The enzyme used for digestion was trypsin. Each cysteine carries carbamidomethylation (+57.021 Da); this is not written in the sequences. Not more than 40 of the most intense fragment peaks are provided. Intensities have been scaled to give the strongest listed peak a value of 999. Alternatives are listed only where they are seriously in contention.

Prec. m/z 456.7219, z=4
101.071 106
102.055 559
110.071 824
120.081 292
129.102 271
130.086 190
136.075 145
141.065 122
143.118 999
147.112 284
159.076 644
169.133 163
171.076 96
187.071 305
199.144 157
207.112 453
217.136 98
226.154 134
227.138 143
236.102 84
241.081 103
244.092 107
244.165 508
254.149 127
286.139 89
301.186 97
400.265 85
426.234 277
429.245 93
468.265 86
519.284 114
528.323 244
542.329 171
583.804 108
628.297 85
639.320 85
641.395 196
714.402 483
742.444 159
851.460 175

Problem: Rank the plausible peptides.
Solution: DAVNEEESVHWQRPK
Match confidence: almost certain, 99%

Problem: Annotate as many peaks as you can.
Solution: 147.112 -> y1+ | 244.165 -> y2+ | 400.265 -> y3+ | 528.323 -> y4+ | 714.402 -> y5+ | 851.460 -> y6+ | 426.234 -> y6++ | 519.284 -> y8++ | 583.804 -> y9++ | 187.071 -> b2+ | 286.139 -> b3+ | 129.102 -> y1-H2O+ | 130.086 -> y1-NH3+ | 226.154 -> y2-H2O+ | 227.138 -> y2-NH3+ | 639.320 -> y10-H2O++ | 159.076 -> a2+ | 244.092 -> int. NE | 101.071 -> imm. Q | 102.055 -> imm. E | 110.071 -> imm. H

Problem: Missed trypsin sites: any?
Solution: No, none.

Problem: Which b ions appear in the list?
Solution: b2 and b3.